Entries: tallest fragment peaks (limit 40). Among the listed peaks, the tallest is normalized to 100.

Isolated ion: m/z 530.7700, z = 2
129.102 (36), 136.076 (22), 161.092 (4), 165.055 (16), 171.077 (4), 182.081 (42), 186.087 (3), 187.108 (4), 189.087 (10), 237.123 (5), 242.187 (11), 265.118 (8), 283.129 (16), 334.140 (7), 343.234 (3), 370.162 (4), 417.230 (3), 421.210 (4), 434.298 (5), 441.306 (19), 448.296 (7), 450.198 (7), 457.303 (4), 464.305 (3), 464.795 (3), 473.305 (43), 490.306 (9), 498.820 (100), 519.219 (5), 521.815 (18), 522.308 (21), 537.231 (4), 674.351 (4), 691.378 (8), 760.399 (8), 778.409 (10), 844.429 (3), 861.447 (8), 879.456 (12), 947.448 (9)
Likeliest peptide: LKTYGQSTY
Match probability: 99%
Chemical formula: C48H73N11O16; Monoisotopic mass: 1059.5237 Da; Precursor mass error: +1.7 ppm; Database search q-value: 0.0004; From protein: 26S proteasome regulatory subunit 7 (PSMC2, P35998); Species: Homo sapiens; Observed mass: 1059.525 Da
Ions assigned: imm Y 136.076 | y1 182.081 | b2 242.187 | y2-H2O 265.118 | y2 283.129 | b3 343.234 | y3 370.162 | internal TYGQ 450.198 | y5-H2O 537.231 | b6-NH3 674.351 | b6 691.378 | b7-H2O 760.399 | b7 778.409 | b8-H2O 861.447 | b8 879.456 | y8 947.448

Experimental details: The analysed material came from Homo sapiens. Sample details: extract: HLA-I bound peptides (immunoprecipitation). These peptides were analyzed without prior protease digestion. How were the spectra acquired? On Orbitrap Fusion Lumos, using HCD.